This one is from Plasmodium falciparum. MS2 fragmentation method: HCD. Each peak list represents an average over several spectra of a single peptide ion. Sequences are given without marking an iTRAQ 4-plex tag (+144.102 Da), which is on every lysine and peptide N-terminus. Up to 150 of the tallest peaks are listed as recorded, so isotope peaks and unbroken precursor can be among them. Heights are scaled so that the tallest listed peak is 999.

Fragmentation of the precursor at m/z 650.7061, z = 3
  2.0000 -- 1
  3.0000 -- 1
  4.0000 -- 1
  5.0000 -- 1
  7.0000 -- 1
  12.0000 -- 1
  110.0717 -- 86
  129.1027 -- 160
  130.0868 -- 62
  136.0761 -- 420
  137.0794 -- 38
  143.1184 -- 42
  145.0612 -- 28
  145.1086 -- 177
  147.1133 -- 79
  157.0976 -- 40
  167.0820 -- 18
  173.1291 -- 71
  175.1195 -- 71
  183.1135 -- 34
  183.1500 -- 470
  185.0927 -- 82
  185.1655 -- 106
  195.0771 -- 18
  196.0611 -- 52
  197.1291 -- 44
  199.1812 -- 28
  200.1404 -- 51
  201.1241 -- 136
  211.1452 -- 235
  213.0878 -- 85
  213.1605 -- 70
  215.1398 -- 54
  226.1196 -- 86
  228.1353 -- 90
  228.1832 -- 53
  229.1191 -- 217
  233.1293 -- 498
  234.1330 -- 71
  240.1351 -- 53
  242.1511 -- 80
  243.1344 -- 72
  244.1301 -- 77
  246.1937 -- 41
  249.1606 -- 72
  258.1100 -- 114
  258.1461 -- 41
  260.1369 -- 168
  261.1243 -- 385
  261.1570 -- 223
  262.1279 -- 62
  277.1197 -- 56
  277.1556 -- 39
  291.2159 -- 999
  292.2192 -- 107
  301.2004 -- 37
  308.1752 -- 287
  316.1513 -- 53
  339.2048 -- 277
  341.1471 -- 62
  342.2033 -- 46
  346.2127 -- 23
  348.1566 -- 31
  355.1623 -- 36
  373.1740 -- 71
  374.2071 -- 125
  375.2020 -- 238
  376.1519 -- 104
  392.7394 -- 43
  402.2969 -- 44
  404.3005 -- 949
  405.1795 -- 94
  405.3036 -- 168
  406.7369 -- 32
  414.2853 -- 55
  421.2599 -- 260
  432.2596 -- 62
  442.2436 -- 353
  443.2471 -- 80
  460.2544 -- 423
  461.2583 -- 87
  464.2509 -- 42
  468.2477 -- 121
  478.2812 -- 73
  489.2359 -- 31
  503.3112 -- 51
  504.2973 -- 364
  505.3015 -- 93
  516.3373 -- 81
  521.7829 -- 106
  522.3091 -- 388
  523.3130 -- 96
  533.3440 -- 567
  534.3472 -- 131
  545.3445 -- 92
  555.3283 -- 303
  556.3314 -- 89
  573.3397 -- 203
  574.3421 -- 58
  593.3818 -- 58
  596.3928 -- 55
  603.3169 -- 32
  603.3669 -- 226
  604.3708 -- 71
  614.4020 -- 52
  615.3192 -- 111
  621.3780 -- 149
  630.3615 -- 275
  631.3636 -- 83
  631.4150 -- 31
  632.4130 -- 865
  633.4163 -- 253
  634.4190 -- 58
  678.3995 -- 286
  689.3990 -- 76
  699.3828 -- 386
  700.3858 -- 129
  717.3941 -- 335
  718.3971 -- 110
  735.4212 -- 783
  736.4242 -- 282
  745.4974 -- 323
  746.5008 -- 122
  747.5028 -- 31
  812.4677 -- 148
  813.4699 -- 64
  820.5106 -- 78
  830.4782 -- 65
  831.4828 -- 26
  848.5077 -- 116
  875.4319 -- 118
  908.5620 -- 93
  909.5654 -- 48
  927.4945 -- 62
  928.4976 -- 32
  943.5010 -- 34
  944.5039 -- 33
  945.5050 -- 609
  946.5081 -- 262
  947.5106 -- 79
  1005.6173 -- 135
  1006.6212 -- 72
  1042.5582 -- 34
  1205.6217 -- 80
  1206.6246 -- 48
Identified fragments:
291.2159: y1
404.3005: y2
533.3440: y3
632.4130: y4
745.4974: y5
908.5620: y6
1005.6173: y7
503.3112: y7^2
689.3990: y11^2
260.1369: b1
460.2544: b3
573.3397: b4
630.3615: b5
717.3941: b6
830.4782: b7
945.5050: b8
1042.5582: b9
1205.6217: b10
614.4020: y4-H2O
442.2436: b3-H2O
555.3283: b4-H2O
699.3828: b6-H2O
812.4677: b7-H2O
927.4945: b8-H2O
432.2596: a3
545.3445: a4
145.0612: internal GS
173.1291: internal LS-CO
183.1135: internal LS-H2O
185.0927: internal DP-CO
185.1655: internal IV-CO
201.1241: internal LS
213.0878: internal DP
213.1605: internal IV
215.1398: internal EL-CO
229.1191: internal ID
233.1293: internal PY-CO
240.1351: internal SIG-H2O
243.1344: internal EL
249.1606: internal YI-CO
258.1461: internal SIG
261.1243: internal PY
277.1556: internal YI
316.1513: internal SID
342.2033: internal IVE
373.1740: internal GSID
374.2071: internal PYI
376.1519: internal DPY
489.2359: internal IDPY
136.0761: immonium Y
145.1086: tag ion
137.0794: immonium Y isotope
234.1330: internal PY-CO isotope
262.1279: internal PY isotope
292.2192: y1 isotope
405.3036: y2 isotope
443.2471: b3-H2O isotope
461.2583: b3 isotope
534.3472: y3 isotope
556.3314: b4-H2O isotope
574.3421: b4 isotope
631.3636: b5 isotope
633.4163: y4 isotope
634.4190: y4 2nd isotope
700.3858: b6-H2O isotope
718.3971: b6 isotope
746.5008: y5 isotope
747.5028: y5 2nd isotope
813.4699: b7-H2O isotope
831.4828: b7 isotope
909.5654: y6 isotope
928.4976: b8-H2O isotope
946.5081: b8 isotope
947.5106: b8 2nd isotope
1006.6212: y7 isotope
1206.6246: b10 isotope
Hits:
#1 DLSIGSIDPYIVELK - firm, 99%
Modified residues: only the fixed ones | Molecular formula: C84[13C]6H148N18[15N]2O27 | Calculated monoisotopic mass: 1949.0965 Da | Backbone bonds with an ion: 13 of 14 | Protein's organism: Plasmodium falciparum | Order not fixed by the main ion series: L2-S3